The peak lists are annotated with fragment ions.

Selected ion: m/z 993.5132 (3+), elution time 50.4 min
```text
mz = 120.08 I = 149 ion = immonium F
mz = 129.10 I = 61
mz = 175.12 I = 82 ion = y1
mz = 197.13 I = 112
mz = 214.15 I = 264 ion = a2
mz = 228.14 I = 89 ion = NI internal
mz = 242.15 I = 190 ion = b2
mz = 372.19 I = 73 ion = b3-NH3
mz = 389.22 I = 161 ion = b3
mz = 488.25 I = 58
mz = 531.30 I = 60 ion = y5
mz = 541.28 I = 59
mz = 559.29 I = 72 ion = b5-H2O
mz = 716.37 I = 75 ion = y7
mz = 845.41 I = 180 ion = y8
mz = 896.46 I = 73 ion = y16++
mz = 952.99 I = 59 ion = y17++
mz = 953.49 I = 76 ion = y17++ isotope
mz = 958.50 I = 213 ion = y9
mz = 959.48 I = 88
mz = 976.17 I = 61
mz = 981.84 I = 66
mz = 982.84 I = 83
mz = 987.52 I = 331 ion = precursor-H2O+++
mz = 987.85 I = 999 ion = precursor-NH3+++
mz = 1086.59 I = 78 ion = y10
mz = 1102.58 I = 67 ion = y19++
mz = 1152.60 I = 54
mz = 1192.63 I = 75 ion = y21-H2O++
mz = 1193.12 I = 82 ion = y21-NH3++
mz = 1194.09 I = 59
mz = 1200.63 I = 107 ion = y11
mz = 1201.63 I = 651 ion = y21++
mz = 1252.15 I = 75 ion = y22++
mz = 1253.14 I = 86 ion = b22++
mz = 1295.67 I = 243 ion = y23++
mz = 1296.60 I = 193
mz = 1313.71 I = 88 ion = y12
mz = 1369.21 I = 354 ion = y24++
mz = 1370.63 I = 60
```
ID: QLFSTPTWLIDNNILNKIENAGAVER, carrying a sodium ion in place of a proton (+21.982 Da) at an undetermined site 90%
Protein: Zinc-dependent metalloprotease (Celly_0681, F0RBB3) | Location: 662-687 | Species: Cellulophaga lytica | Neutral mass: 2977.518 Da

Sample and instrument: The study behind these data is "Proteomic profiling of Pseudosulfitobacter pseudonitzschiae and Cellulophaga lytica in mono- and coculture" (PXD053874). The study covers Cellulophaga lytica and Pseudosulfitobacter pseudonitzschiae. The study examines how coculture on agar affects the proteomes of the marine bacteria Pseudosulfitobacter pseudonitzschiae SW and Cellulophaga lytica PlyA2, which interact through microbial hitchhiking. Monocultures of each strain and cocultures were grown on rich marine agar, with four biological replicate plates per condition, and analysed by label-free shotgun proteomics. Conditions of this sample: material: cells from agar colonies; medium: RMAR agar (1.2% agar). For digestion, trypsin was used. Recorded with HCD fragmentation (instrument: Orbitrap Exploris 480).